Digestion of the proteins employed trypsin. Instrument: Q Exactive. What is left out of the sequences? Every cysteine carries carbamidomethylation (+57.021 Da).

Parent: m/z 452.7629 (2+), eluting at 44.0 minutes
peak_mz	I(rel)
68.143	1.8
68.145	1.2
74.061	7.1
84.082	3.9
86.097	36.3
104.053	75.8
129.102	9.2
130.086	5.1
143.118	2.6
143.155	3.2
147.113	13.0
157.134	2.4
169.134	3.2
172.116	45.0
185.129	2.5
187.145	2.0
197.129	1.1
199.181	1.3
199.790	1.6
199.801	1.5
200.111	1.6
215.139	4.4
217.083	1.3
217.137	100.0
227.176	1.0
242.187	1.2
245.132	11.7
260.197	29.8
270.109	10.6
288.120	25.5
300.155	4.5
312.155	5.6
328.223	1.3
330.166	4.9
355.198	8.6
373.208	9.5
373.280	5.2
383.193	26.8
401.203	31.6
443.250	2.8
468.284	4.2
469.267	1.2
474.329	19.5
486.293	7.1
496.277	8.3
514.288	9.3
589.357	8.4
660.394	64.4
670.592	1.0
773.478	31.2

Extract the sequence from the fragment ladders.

Precursor (2+) at m/z 452.7629: neutral mass 903.511 Da.

We read the y series from the C-terminus, starting from water plus a proton (19.018):
y1 147.113: +128.095 = K
y2 260.197: +113.084 = L/I
y3 373.280: +113.083 = L/I
y4 474.329: +101.049 = T
y5 589.357: +115.028 = D
y6 660.394: +71.037 = A
y7 773.478: +113.084 = L/I
Last y ion to whole peptide (MH+): 131.04 = M

The matched peptide is MLADTIIK, calculated mass 903.510 Da. These steps cannot tell L from I.

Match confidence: confident, 99%
Peaks accounted for:
147.113 → y1
260.197 → y2
373.280 → y3
474.329 → y4
589.357 → y5
660.394 → y6
773.478 → y7
245.132 → b2
129.102 → y1-H2O
130.086 → y1-NH3
242.187 → y2-H2O
217.137 → a2
157.134 → LA-CO internal
185.129 → LA internal
187.145 → TI-CO internal
197.129 → TI-H2O internal
199.181 → II-CO internal
215.139 → TI internal
217.083 → DT internal
227.176 → II internal
270.109 → ADT-H2O internal
288.120 → ADT internal
300.155 → LAD internal
312.155 → DTI-H2O internal
328.223 → TII internal
330.166 → DTI internal
401.203 → LADT internal
443.250 → DTII internal
74.061 → immonium T
84.082 → immonium K-NH3
86.097 → immonium L/I
104.053 → immonium M